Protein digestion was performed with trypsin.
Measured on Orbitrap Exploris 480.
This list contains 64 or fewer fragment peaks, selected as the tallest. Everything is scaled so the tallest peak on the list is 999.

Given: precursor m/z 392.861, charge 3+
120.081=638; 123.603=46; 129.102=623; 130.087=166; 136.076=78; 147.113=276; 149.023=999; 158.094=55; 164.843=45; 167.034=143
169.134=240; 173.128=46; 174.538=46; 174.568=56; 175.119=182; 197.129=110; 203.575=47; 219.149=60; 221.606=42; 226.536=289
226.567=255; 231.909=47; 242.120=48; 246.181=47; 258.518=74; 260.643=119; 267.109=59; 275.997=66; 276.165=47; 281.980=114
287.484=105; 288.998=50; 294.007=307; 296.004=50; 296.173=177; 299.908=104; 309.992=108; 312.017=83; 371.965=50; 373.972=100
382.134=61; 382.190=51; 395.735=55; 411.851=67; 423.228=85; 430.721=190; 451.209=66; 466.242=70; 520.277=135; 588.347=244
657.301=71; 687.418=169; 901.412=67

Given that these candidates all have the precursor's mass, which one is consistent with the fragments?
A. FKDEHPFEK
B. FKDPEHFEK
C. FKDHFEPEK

Option A. Matched b and y ions: 7 for A, 4 for B and 3 for C.

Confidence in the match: confident, 99%
Fragment ions:
120.08: imm. F
129.10: y1-H2O
130.09: y1-NH3
147.11: y1
260.64: y4++
382.13: internal DEH
382.19: internal HPF
423.23: y3
451.21: b7++
520.28: y4
657.30: b5
901.41: b7